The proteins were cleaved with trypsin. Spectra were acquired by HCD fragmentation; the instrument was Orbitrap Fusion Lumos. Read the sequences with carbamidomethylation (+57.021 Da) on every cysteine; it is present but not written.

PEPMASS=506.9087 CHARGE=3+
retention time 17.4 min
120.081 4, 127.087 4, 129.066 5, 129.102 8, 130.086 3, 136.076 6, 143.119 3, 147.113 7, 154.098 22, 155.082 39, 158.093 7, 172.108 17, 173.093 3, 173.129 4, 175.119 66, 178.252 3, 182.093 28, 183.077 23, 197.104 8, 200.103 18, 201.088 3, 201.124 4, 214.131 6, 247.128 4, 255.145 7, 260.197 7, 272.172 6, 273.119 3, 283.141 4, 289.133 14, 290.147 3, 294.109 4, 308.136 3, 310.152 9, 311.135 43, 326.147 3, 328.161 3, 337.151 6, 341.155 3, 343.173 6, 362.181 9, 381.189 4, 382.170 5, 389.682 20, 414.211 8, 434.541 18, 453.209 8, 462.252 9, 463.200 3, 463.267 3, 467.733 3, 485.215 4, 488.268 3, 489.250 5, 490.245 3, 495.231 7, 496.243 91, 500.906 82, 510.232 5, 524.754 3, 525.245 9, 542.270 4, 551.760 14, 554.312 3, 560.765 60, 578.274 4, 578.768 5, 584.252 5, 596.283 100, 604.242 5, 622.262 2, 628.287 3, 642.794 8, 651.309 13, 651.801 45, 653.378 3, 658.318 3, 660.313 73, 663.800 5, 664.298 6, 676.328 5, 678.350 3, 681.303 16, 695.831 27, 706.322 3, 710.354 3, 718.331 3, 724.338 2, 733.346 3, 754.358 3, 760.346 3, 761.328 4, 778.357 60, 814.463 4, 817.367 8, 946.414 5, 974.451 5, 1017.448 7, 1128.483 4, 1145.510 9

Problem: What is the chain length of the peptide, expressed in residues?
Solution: Residue count: 13.

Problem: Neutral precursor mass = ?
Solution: 1517.704 Da, from (m/z − 1.00728) × 3.

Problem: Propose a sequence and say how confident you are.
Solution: QAQAEGRPPMYDR
Probability: 99%

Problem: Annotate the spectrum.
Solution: 596.283 y10++, 496.243 y8++, 500.906 parent-H2O+++, 660.313 y11++, 175.119 y1, 560.765 y9++, 778.357 y6, 651.801 y11-NH3++, 311.135 b3-NH3, 182.093 b2-H2O, 695.831 y12++, 183.077 b2-NH3, 389.682 y6++, 200.103 b2, 172.108 a2, 681.303 y5, 551.760 y9-H2O++, 651.309 y11-H2O++, 362.181 b7-H2O++, 525.245 b10-NH3++, 310.152 b3-H2O, 414.211 internal AEGR, 453.209 y3, 158.093 y1-NH3, 214.131 internal GR, 136.076 imm(Y), 343.173 internal EGR, 664.298 b12-NH3++, 663.800 b12-H2O++, 604.242 internal PPMYD, 510.232 b5-H2O, 382.170 b4-NH3, 584.252 y4, 974.451 y8-NH3, 381.189 b4-H2O, 761.328 y6-NH3, 341.155 y5++, 760.346 y6-H2O, 467.733 y7++, 273.119 y2-NH3, 201.088 internal AE, 290.147 y2, 328.161 b3, 173.093 internal AE-CO, 524.754 b10-H2O++, 724.338 b7-NH3

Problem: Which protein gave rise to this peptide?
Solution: Glutamate--tRNA ligase (gltX, Q2RJE3), residues 120 to 132 (other genes whose proteins hold it: 1).

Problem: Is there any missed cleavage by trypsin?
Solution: There are none.

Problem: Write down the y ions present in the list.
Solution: y1, y2, y3, y4, y5, y6, y7, y8, y9, y10, y11 and y12.

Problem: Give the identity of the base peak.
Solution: m/z 596.283, ion y10++, the last 10 residues (AEGRPPMYDR), charge 2+.